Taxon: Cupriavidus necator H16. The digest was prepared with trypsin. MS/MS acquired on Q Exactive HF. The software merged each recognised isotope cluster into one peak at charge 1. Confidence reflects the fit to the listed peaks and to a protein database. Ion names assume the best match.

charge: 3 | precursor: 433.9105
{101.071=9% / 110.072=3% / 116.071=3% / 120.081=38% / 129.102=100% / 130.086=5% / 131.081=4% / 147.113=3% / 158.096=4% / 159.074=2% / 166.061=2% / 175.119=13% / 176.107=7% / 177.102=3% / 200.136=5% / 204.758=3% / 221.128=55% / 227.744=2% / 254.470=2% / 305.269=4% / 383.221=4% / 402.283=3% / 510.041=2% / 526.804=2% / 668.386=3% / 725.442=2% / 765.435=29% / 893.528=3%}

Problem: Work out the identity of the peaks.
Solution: y1 175.12; y3 402.28; y5 668.39; y6 765.44; y6++ 383.22; y7 893.53; a2 221.13; imm H 110.07; imm F 120.08

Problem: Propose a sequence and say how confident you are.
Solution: TFSAKPHEVKR, 99%

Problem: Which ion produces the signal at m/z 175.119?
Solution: You are looking at y1 at m/z 175.119, which corresponds to the last residue (R), charge 1+.

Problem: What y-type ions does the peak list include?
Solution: y1, y3, y5, y6 and y7.

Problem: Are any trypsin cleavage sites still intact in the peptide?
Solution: Uncut after K10; total 1.

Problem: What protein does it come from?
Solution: Large ribosomal subunit protein uL13 (rplM, Q0KED9), residues 3 to 13.